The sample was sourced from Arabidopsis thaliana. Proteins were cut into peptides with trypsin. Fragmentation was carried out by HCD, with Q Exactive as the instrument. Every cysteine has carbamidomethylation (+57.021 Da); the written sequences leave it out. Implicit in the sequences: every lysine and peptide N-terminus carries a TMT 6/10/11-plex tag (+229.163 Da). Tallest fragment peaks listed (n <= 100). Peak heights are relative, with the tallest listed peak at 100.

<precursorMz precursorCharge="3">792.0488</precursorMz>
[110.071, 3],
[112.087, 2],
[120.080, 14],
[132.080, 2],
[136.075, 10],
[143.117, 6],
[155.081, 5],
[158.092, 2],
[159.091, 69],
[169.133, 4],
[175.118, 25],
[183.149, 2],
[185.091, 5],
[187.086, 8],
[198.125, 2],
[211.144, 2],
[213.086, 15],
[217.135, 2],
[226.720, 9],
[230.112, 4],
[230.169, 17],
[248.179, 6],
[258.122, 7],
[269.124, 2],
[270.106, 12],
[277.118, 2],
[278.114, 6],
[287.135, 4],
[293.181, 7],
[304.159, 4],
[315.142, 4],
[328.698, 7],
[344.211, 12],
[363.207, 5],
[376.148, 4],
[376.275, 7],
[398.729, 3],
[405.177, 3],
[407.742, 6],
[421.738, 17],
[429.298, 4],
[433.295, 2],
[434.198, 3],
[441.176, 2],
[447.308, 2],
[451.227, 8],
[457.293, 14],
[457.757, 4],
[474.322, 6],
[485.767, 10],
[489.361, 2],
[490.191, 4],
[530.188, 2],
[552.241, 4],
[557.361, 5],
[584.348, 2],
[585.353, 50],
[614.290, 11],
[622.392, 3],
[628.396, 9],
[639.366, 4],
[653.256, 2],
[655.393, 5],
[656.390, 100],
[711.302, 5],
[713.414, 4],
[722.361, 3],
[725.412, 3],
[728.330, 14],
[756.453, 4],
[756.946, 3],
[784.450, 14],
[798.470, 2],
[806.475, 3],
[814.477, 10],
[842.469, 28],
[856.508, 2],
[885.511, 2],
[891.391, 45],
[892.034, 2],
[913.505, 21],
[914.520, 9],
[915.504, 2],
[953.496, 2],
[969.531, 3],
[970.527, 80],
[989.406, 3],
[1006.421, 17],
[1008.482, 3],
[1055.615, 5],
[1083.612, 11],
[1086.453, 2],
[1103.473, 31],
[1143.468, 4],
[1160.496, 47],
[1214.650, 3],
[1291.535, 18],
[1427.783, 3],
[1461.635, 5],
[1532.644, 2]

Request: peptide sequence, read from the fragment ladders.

For the precursor at m/z 792.0488 in charge state 3+, the neutral mass is 2373.125 Da.

y-ion series, C-terminus onward, starting at 19.018 (water plus a proton):
y1 175.118: +156.100 = R
y2 304.159: +129.041 = E
y3 451.227: +147.068 = F
y4 614.290: +163.063 = Y
y5 728.330: +114.040 = N
y6 891.391: +163.061 = Y
y7 1006.421: +115.030 = D
y8 1103.473: +97.052 = P
y9 1160.496: +57.023 = G
y10 1291.535: +131.039 = M
y12 1461.635: +170.100 = a gap that may be A + V, or G + L/I (this step gives no order)
Gap between the last y ion and the whole peptide (MH+): 912.50 = a stretch of undetermined residues

b ladder, read from the N-terminal end, beginning with a proton (1.007):
b1 344.211: +343.204 = N with the terminal +229.16
b2 457.293: +113.082 = L/I
b3 585.353: +128.060 = Q
b4 656.390: +71.037 = A
b5 842.469: +186.079 = W
b6 913.505: +71.036 = A
b7 970.527: +57.022 = G
b8 1083.612: +113.085 = L/I
b9 1214.650: +131.038 = M

Assigned peptide NLQAWAGLMGPDYNYFER, theoretical mass 2373.141 Da. Telling L from I takes more than these masses.

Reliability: almost certain, 99%
Peaks accounted for: [(112.09, "Imm-R-NH3"), (120.08, "Imm-F"), (136.08, "Imm-Y"), (155.08, "int. GP"), (158.09, "y1-NH3"), (159.09, "Imm-W"), (175.12, "y1"), (185.09, "int. PD-CO"), (213.09, "int. PD"), (230.17, "cleaved tag"), (258.12, "int. AW"), (270.11, "int. GPD"), (277.12, "int. FE"), (278.11, "int. YN"), (287.14, "y2-NH3"), (304.16, "y2"), (315.14, "int. WAG"), (344.21, "b1"), (376.15, "int. PDY"), (429.30, "a2"), (434.20, "y3-NH3"), (441.18, "int. YNY"), (451.23, "y3"), (457.29, "b2"), (490.19, "int. PDYN"), (552.24, "y8++"), (557.36, "a3"), (585.35, "b3"), (614.29, "y4"), (628.40, "a4"), (639.37, "b4-NH3"), (653.26, "int. PDYNY"), (656.39, "b4"), (711.30, "y5-NH3"), (728.33, "y5"), (814.48, "a5"), (842.47, "b5"), (885.51, "a6"), (891.39, "y6"), (913.51, "b6"), (914.52, "b6 isotope"), (953.50, "b7-NH3"), (970.53, "b7"), (1006.42, "y7"), (1055.62, "a8"), (1083.61, "b8"), (1086.45, "y8-NH3"), (1103.47, "y8"), (1143.47, "y9-NH3"), (1160.50, "y9"), (1214.65, "b9"), (1291.54, "y10"), (1461.64, "y12")]